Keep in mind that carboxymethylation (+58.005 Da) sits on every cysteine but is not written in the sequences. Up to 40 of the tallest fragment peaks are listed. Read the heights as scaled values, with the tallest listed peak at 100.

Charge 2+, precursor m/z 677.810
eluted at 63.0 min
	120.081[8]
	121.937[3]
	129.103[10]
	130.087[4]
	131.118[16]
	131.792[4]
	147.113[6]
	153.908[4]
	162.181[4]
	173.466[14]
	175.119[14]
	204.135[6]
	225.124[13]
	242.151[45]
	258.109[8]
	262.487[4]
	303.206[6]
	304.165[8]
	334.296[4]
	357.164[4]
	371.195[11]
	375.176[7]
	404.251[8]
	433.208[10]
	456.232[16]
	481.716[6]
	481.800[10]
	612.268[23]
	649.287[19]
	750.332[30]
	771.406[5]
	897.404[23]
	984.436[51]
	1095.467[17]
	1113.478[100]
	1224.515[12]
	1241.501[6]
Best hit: IQESFTSEEER
Estimated confidence: 0.99
PTMs: none
Calculated monoisotopic mass: 1353.6048 Da
Residues whose order the peaks leave open: I1-Q2, S7-E8
Peak identities: 120.08 -> immonium F, 175.12 -> y_1, 225.12 -> b_2-NH3, 242.15 -> b_2, 258.11 -> internal QE, 304.17 -> y_2, 371.20 -> b_3, 433.21 -> y_3, 612.27 -> y_10-H2O++, 649.29 -> y_5, 750.33 -> y_6, 897.40 -> y_7, 984.44 -> y_8, 1095.47 -> y_9-H2O, 1113.48 -> y_9, 1224.52 -> y_10-NH3

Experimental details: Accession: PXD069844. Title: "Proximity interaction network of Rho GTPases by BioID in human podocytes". The origin of the sample is Homo sapiens. BioID proximity labelling in immortalized human podocytes with BirA-tagged RhoA, Rac1 and Cdc42 baits. Baits cover wild-type, nucleotide-free and constitutively active forms to map interactors of each nucleotide state. Recorded for this sample: material: immortalized podocytes, streptavidin pulldown; treatment: BioID bait Rac1; genotype: wild type. Proteins were digested with trypsin. Mass spectrometer used: Orbitrap Fusion.